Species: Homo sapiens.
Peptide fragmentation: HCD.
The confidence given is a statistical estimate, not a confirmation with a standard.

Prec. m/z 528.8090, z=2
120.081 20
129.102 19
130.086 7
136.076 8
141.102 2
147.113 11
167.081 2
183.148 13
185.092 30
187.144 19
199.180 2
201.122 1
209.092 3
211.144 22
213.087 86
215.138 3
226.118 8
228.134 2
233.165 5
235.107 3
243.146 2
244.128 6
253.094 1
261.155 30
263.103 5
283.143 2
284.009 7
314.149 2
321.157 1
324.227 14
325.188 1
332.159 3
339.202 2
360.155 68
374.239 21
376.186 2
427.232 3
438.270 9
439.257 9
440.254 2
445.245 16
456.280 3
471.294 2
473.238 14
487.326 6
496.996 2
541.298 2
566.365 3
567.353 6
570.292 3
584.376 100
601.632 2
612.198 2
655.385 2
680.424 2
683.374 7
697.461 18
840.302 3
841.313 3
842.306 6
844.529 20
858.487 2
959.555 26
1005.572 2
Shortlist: {"PDFLPLLNK": 0.99}
Modifications: none | Protein: Protein XRP2 (RP2, O75695) | Residues: 286-294 | Neutral mass: 1055.603 Da | Order not shown by the fragments: none
Fragment annotation:
120.081 → imm F
129.102 → y1-H2O
130.086 → y1-NH3
147.113 → y1
183.148 → int LP-CO
185.092 → a2
211.144 → int LP
213.087 → b2
228.134 → int LN
235.107 → int DF-CO
243.146 → y2-H2O
244.128 → y2-NH3
261.155 → y2
263.103 → int DF
324.227 → int LPL
332.159 → a3
360.155 → b3
374.239 → y3
376.186 → int DFL
438.270 → int PLLN
445.245 → a4
471.294 → int FLPL
473.238 → b4
487.326 → y4
567.353 → y5-NH3
570.292 → b5
584.376 → y5
655.385 → a6
683.374 → b6
697.461 → y6
844.529 → y7
959.555 → y8